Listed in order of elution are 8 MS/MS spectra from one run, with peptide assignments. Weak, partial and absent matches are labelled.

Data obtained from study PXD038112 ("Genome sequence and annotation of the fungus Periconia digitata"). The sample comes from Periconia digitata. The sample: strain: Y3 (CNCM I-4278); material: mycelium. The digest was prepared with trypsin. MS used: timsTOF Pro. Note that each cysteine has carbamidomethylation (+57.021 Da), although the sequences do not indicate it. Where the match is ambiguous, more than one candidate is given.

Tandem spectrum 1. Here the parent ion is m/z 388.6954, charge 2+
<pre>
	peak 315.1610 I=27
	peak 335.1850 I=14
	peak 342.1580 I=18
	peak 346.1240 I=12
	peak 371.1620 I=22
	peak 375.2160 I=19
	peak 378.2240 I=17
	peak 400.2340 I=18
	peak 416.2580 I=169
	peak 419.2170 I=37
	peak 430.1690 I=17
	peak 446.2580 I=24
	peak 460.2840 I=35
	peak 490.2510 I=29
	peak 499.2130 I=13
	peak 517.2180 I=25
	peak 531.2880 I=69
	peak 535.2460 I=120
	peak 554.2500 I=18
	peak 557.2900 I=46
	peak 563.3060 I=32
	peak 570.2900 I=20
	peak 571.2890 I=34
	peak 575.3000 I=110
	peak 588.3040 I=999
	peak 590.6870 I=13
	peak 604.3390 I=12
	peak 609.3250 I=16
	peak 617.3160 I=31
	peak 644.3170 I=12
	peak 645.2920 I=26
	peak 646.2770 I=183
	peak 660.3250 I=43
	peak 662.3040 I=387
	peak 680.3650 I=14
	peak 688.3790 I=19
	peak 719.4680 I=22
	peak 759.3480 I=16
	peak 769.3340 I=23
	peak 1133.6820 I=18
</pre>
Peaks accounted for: no ion series assigned
Best match: no peptide assigned

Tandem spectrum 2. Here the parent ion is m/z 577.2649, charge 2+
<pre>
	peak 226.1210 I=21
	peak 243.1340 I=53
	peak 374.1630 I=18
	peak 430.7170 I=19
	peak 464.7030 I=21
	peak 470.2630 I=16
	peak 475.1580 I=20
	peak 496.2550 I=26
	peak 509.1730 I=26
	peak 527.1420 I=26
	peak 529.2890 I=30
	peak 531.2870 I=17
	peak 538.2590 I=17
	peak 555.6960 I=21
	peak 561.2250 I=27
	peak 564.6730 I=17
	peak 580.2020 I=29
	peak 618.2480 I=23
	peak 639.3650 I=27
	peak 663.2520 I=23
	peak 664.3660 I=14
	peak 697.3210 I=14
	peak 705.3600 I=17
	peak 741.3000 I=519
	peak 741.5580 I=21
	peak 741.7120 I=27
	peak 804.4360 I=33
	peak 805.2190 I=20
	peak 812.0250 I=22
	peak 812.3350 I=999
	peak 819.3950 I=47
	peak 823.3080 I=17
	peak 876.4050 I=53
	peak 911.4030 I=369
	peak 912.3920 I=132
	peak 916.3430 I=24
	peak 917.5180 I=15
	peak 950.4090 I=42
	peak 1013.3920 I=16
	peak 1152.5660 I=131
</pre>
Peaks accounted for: 741.3000 -> y5 | 812.3350 -> y6 | 911.4030 -> y7 | 243.1340 -> b2
Best match: ELVAYCNER
Certainty: 40%
Competing matches: another sequence or form (60%)

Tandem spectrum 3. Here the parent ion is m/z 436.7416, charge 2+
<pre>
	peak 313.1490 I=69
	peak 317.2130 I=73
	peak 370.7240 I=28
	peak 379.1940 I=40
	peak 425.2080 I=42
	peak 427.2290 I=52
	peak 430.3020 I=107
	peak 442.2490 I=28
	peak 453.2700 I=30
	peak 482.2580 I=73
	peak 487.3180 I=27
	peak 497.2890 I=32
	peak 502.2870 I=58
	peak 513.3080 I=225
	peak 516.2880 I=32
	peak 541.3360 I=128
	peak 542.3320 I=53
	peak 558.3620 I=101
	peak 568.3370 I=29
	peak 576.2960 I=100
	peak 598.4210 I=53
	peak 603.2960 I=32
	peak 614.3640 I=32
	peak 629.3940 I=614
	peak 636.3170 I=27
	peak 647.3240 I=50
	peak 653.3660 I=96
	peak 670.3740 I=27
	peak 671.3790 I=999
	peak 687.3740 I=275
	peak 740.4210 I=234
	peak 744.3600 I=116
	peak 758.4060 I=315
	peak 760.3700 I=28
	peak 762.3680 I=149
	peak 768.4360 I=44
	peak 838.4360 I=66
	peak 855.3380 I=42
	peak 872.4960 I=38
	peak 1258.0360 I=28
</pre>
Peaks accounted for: 317.2130 -> y3 | 430.3020 -> y4 | 558.3620 -> y5 | 629.3940 -> y6 | 541.3360 -> y5-NH3 | 740.4210 -> y7-NH3 | 370.7240 -> y7-NH3 2+
Best match: DQAQLGLK
Certainty: 85%
Competing matches: another sequence or form (15%)

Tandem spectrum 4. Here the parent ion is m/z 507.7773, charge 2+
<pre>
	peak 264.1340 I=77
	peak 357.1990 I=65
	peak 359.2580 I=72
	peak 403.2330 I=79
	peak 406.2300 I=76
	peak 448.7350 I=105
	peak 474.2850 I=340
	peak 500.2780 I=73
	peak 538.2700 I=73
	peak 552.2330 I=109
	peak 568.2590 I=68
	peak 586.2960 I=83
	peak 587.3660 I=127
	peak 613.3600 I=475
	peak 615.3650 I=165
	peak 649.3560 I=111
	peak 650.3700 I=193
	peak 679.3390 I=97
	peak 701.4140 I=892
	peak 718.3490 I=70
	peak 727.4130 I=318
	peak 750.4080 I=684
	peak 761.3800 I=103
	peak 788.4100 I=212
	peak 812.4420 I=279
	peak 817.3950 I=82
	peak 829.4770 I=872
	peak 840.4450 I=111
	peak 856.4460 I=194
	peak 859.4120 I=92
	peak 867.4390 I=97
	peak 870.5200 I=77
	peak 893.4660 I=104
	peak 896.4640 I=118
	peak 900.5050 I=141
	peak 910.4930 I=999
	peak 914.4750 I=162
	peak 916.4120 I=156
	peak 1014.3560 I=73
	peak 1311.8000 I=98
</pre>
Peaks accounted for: 359.2580 -> y3 | 474.2850 -> y4 | 587.3660 -> y5 | 701.4140 -> y6 | 829.4770 -> y7 | 900.5050 -> y8 | 812.4420 -> y7-NH3 | 406.2300 -> y7-H2O 2+
Best match: NAQNLDLVK
Certainty: 98%

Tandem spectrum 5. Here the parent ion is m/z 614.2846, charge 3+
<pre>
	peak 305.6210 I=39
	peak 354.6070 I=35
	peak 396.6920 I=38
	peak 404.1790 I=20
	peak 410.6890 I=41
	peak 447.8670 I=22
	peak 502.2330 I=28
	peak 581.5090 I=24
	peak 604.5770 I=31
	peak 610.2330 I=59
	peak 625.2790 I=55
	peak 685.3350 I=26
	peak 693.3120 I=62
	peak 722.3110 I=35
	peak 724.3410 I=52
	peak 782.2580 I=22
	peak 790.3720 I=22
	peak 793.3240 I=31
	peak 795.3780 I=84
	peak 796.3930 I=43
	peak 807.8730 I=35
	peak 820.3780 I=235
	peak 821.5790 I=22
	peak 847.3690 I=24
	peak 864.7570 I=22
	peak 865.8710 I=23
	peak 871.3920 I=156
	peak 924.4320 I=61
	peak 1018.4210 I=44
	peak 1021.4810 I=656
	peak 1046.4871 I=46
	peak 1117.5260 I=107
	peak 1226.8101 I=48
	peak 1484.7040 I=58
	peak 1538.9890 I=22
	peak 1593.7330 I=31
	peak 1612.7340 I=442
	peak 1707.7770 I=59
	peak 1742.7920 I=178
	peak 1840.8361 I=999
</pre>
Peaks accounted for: no ion series assigned
Best match: none found

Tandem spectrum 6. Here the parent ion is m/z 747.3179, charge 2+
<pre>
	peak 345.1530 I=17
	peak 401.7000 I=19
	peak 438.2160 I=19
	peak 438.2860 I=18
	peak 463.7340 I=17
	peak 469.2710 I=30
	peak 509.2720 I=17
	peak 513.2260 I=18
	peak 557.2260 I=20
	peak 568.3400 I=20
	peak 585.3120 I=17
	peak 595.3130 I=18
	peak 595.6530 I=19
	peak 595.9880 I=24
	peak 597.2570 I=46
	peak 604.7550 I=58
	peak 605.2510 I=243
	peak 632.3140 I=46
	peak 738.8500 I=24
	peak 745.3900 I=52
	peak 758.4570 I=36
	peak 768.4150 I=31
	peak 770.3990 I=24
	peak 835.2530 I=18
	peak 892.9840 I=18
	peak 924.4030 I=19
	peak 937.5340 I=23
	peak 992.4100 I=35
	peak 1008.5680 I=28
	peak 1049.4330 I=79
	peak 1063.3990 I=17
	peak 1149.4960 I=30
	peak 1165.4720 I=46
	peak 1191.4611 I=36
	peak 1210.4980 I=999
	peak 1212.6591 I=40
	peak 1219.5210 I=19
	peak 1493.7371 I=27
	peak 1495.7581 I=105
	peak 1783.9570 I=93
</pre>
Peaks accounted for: no ion series assigned
Best match: no confident match

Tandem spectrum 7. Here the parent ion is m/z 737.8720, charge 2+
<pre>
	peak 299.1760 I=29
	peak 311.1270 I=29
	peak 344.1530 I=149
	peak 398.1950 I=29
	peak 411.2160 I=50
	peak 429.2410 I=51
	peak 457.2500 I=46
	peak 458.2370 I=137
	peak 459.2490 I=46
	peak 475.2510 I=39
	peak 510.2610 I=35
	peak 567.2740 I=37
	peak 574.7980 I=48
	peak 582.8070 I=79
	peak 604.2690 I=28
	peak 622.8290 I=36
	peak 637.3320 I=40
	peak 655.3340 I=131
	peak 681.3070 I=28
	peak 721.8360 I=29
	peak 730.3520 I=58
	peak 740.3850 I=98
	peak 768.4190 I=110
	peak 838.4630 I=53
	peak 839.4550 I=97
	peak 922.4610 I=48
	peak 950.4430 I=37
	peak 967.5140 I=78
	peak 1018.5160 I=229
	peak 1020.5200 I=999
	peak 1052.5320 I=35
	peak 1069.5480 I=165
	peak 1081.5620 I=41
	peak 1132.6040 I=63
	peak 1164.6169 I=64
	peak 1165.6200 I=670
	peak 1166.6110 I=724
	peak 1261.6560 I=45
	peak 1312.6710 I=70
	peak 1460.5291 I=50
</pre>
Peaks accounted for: 1018.5160 -> y8 | 344.1530 -> b3
Best match: TNQLPELEDFLR
Certainty: 40%
Competing matches: another sequence or form (60%)

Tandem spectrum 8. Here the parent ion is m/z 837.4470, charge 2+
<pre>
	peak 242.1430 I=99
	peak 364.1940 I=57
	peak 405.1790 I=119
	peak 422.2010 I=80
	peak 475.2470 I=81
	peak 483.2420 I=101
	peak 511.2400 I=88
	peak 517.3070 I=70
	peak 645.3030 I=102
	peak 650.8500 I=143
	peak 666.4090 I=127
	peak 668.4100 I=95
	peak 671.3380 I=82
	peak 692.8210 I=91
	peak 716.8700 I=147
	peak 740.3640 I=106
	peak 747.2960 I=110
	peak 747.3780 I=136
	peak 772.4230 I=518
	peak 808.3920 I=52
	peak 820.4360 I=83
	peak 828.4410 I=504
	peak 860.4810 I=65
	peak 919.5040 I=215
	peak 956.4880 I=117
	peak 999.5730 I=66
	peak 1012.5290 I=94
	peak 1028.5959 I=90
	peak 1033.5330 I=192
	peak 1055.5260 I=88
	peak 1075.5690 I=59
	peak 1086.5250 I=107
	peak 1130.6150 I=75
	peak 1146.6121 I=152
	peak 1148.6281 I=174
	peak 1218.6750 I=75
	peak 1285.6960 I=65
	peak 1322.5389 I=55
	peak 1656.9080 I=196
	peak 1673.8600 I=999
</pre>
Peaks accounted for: 772.4230 -> y7 | 1033.5330 -> y9 | 1146.6121 -> y10 | 716.8700 -> y13 2+ | 242.1430 -> b2 | 650.8500 -> y12-H2O 2+ | 511.2400 -> b5-NH3 | 828.4410 -> prec-H2O 2+
Best match: QLNTALNFANALLDR
Certainty: 90%